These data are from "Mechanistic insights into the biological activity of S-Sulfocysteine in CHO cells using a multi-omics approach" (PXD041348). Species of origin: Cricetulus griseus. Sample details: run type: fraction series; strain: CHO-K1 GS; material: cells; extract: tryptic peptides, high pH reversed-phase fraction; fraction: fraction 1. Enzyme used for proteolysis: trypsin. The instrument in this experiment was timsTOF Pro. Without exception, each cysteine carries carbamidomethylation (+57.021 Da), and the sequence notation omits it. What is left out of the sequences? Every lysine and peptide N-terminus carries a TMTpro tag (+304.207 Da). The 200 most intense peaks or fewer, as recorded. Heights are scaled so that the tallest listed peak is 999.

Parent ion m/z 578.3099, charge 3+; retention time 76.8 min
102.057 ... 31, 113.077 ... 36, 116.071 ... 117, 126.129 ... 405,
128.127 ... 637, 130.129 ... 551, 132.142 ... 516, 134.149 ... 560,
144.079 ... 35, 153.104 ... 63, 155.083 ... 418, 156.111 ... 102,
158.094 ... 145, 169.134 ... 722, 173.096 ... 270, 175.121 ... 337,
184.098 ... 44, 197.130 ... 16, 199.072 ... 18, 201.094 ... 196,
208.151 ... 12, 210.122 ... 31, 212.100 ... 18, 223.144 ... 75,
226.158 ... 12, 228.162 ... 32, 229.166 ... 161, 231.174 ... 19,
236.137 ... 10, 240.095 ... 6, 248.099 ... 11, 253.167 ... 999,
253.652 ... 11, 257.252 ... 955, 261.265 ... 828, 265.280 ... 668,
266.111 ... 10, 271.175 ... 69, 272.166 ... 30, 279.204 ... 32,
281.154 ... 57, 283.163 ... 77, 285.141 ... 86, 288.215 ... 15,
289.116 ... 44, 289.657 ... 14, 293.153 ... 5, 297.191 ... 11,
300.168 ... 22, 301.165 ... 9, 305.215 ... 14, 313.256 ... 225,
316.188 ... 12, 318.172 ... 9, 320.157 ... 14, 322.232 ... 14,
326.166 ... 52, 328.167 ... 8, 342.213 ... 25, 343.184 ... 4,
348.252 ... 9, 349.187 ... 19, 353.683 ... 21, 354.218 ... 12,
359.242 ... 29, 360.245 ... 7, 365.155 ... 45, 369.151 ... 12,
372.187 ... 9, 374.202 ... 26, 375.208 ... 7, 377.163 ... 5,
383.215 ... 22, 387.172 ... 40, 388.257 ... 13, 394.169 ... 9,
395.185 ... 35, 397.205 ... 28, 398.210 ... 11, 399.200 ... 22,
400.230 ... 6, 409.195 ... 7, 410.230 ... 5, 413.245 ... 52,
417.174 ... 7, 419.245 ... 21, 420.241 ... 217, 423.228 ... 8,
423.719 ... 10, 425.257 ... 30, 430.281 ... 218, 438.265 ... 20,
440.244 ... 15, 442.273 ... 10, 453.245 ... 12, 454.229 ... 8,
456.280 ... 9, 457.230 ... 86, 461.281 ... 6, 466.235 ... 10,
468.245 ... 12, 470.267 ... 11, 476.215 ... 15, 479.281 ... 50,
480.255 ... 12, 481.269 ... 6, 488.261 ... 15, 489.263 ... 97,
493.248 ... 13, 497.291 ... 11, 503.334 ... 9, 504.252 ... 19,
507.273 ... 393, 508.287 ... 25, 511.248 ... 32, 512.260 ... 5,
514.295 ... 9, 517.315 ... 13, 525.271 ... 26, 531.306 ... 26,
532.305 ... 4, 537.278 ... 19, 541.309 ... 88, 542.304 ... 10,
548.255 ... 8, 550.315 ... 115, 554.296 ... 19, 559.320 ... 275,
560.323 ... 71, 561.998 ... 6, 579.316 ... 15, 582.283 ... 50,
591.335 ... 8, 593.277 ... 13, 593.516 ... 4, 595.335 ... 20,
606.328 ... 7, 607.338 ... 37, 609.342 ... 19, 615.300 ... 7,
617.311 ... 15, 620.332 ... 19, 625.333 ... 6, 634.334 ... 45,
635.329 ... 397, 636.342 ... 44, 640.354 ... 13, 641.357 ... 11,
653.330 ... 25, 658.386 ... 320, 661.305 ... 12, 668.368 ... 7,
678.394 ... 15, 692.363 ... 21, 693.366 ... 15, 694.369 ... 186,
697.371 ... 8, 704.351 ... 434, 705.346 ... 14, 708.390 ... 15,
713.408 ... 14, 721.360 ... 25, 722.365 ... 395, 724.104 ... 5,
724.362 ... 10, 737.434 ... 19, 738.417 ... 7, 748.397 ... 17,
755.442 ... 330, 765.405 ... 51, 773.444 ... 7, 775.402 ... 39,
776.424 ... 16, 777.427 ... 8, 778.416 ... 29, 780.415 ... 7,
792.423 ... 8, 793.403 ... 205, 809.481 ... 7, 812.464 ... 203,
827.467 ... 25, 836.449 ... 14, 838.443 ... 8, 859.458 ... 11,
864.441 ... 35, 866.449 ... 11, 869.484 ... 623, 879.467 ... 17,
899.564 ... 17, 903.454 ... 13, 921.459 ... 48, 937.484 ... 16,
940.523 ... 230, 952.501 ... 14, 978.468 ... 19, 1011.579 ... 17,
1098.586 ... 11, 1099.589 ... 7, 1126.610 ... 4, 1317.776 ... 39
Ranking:
1) DSAGSAAGGPVEAAIR (99%)
Elemental formula: C66[13C]7H122N20[15N]2O26 | Mass error: +0.1 ppm | Matched intensity: 57% | Measured neutral mass: 1731.908 Da | Order taken from the database: A3-G4, A14-I15
Annotated peaks: 169.134 = PV-CO internal; 128.127 = reporter ion; 869.484 = y9; 134.149 = reporter ion; 130.129 = reporter ion; 132.142 = reporter ion; 704.351 = b5-H2O; 155.083 = GP internal; 126.129 = reporter ion; 635.329 = b4; 722.365 = b5; 507.273 = b2; 175.121 = y1; 755.442 = y7; 658.386 = y6; 559.320 = y5; 940.523 = y10; 430.281 = y4; 420.241 = b1; 793.403 = b6; 812.464 = y8; 694.369 = a5; 158.094 = y1-NH3; 550.315 = a3; 489.263 = b2-H2O; 541.309 = y5-H2O; 560.323 = y5 M+1; 271.175 = y2-NH3; 413.245 = y4-NH3; 765.405 = a6; 479.281 = a2; 921.459 = b8; 775.402 = b6-H2O; 607.338 = a4; 864.441 = b7; 359.242 = y3; 342.213 = y3-NH3; 737.434 = y7-H2O; 197.130 = PV internal; 305.215 = whole tag; 836.449 = a7; 903.454 = b8-H2O; 468.245 = PVEAA internal; 1098.586 = y12; 738.417 = y7-NH3; 360.245 = y3 M+1; 1099.589 = y12 M+1